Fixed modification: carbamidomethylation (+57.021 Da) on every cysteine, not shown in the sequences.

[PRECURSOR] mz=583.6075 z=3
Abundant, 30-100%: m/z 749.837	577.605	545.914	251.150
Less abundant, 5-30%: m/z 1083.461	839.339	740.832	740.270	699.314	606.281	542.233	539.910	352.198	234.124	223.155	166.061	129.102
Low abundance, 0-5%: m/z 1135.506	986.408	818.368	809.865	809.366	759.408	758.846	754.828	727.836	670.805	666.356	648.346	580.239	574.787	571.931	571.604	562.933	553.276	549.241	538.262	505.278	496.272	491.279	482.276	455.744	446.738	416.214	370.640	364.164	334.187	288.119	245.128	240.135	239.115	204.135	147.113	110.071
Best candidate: IHTGEKPFVCSECGK [0.99]
Precursor error: -0.9 ppm
Share of listed intensity explained: 85%
Bonds covered: 13 of 14
Residues whose order the peaks leave open: S11-E12
Matched peaks:
immonium H: 110.071
y1-H2O: 129.102
y1: 147.113
y2: 204.135
a2: 223.155
HT internal: 239.115
PF internal: 245.128
b2: 251.150
TGE internal: 288.119
b3-H2O: 334.187
b3: 352.198
y3: 364.164
y6 2+: 370.640
TGEK internal: 416.214
b8-H2O 2+: 446.738
b8 2+: 455.744
b9-H2O 2+: 496.272
b9 2+: 505.278
b5: 538.262
y9 2+: 542.233
y14 3+: 545.914
parent-H2O 3+: 577.605
y5: 580.239
y10 2+: 606.281
b6-H2O: 648.346
b6: 666.356
y11 2+: 670.805
y12 2+: 699.314
y6: 740.270
y13-H2O 2+: 740.832
y13 2+: 749.837
y14-H2O 2+: 809.366
y14-H2O 2+ iso1: 809.865
y14 2+: 818.368
y7: 839.339
y8: 986.408
y9: 1083.461

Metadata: Recorded for this sample: run type: standard. Ion dissociation was performed by HCD. Sample: chemically synthesised peptides.